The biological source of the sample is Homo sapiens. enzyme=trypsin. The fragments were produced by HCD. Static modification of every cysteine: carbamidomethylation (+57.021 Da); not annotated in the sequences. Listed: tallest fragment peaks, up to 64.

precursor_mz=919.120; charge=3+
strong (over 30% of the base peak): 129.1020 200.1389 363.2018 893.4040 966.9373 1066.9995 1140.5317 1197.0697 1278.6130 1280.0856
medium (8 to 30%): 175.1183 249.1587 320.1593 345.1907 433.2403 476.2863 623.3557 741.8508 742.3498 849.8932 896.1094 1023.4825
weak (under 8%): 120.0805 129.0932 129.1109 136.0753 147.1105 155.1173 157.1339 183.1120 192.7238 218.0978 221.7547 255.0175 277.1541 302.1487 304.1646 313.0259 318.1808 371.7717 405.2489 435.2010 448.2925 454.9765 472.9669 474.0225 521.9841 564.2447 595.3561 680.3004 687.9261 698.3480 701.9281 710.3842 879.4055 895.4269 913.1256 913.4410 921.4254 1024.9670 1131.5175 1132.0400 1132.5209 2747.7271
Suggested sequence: AKYIFSLFSSESGNYVIREEMER (confidence 99%)
Mods: none
Calculated monoisotopic mass: 2754.3323 Da
Share of listed intensity explained: 74%
Cleavages seen: 13 of 22
Source protein: Ubiquitin carboxyl-terminal hydrolase 32 (USP32, Q8NFA0)
Protein positions: 96-118
Organism: Homo sapiens
Precursor neutral mass: 2754.338 Da
Residues whose order the peaks leave open: A1-K2, S10-E11, S12-E19
Ions assigned:
y19^2	1140.5317
y21^2	1278.6130
y16^2	966.9373
y18^2	1066.9995
y20^2	1197.0697
b2	200.1389
y15^2	893.4040
b3	363.2018
y17^2	1023.4825
b4	476.2863
y1	175.1183
y12^2 iso1	742.3498
b3-18	345.1907
y12^2	741.8508
y14^2	849.8932
internal YI-28	249.1587
b5	623.3557
b6	710.3842
internal KYI	405.2489
immonium Y	136.0753
a4	448.2925
internal YI	277.1541
y19-18^2	1131.5175
precursor-17^3	913.4410
y4	564.2447
a5	595.3561
y3	435.2010
b2-17	183.1120
immonium F	120.0805
y2	304.1646